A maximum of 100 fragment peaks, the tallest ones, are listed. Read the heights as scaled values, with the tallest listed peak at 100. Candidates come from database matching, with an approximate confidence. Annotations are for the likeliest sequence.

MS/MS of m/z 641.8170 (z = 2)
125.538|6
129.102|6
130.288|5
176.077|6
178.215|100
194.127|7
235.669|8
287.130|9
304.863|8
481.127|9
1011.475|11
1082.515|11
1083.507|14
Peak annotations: 1011.48 = y7, 1082.52 = y8 +A, 129.10 = y1-H2O
Top hit: VTASEK(+114.04)NEYK 0.55; else anything else 0.45

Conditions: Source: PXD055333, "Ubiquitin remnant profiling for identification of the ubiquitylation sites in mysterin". Sample species: Homo sapiens. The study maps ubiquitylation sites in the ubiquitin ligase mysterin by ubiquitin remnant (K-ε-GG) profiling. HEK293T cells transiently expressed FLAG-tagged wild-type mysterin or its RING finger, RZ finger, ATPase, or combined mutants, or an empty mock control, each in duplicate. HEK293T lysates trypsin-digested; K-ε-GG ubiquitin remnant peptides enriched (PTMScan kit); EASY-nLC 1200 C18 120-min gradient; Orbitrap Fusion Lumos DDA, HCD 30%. Sample details: strain: HEK293T; material: cells; extract: K-ε-GG ubiquitin remnant peptide enrichment. Enzyme used for proteolysis: trypsin. Mass spectrometer: Orbitrap Fusion Lumos. Fragmentation method: HCD.